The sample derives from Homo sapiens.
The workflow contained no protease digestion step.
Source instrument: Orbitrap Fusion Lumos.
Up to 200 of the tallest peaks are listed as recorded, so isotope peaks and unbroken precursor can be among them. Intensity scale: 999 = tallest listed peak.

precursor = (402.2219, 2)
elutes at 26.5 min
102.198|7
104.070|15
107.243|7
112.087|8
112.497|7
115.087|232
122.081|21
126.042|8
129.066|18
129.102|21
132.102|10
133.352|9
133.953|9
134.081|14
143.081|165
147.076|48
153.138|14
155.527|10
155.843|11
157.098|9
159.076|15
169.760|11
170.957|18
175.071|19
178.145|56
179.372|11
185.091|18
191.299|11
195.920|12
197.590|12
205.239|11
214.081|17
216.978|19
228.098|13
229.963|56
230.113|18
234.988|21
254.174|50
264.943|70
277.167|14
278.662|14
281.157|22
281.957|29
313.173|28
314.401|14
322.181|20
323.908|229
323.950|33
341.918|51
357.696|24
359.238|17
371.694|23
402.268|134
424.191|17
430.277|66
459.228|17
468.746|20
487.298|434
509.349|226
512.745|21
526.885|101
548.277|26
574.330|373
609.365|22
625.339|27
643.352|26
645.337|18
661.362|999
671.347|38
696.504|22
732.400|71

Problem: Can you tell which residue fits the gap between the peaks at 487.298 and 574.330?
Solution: Observed 87.032, residue mass 87.032, matched to serine (S).

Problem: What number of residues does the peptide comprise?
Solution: 9 residues.

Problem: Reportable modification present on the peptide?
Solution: Nope.

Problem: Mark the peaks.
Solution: immonium R-NH3 (112.087); a2 (115.087); int. GA (129.066); y1 (132.102); b2 (143.081); int. SS-CO (147.076); int. AS (159.076); int. SS (175.071); b3 (230.113); y6-H2O++ (278.662); y7-H2O++ (322.181); y8-H2O++ (357.696); y3 (359.238); y4 (430.277); y5 (487.298); y6 (574.330); y7-H2O (643.352); y7 (661.362); y8 (732.400)

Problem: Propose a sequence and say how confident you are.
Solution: AASSGARAL - 0.98

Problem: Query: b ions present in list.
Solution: b2 and b3.